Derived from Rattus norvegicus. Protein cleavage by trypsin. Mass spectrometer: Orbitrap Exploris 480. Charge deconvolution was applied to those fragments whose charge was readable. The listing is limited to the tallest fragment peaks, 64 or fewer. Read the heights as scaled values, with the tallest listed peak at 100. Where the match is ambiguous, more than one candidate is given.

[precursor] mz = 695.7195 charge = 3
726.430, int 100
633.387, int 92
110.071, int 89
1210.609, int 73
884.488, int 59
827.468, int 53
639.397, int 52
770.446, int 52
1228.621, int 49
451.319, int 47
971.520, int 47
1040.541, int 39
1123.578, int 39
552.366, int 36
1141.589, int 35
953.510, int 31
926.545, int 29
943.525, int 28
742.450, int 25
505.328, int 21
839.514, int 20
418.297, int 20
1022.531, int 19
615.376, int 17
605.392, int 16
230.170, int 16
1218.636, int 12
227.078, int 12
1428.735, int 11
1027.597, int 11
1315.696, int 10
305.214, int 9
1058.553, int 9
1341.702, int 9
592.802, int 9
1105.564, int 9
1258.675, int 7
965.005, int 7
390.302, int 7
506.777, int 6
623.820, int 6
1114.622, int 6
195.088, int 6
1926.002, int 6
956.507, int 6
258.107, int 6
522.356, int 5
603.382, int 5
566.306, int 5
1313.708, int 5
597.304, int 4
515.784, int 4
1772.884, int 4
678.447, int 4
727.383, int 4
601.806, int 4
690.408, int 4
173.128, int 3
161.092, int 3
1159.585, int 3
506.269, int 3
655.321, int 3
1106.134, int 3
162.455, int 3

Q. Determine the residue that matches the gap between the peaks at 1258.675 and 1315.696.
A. Taking the difference yields 57.021, in agreement with glycine (G), residue mass 57.021.

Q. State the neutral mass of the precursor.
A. A neutral mass of 2084.137 Da follows from (m/z − 1.00728) × 3.

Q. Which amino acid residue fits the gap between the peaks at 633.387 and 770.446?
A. The spacing comes out at 137.059. That corresponds to histidine (H), residue mass 137.059.

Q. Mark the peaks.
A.
y4	726.430
b3	633.387
imm. H	110.071
b6	884.488
b5	827.468
y3	639.397
b4	770.446
b10-H2O	1228.621
y1	451.319
b7	971.520
b8-H2O	1040.541
y2	552.366
b9-H2O	1141.589
b7-H2O	953.510
y6	926.545
a7	943.525
a4	742.450
b2	505.328
y5	839.514
b1	418.297
b3-H2O	615.376
a3	605.392
b12-H2O	1428.735
y7	1027.597
y11	1315.696
cleaved tag	305.214
b8	1058.553
b11-H2O	1341.702
y10	1258.675
a1	390.302
b10++	623.820
y8	1114.622
HG internal	195.088

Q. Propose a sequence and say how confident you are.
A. [+304.2071]-ISQHGGSSTSLSSTK[+304.2071]
Posterior probability: 0.99

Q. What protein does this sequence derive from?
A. Serine/threonine-protein kinase DCLK1 (Dclk1, O08875), residues 39 to 53.

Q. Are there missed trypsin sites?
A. None.

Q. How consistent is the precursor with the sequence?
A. Calc. m/z 695.7192, error +0.4 ppm.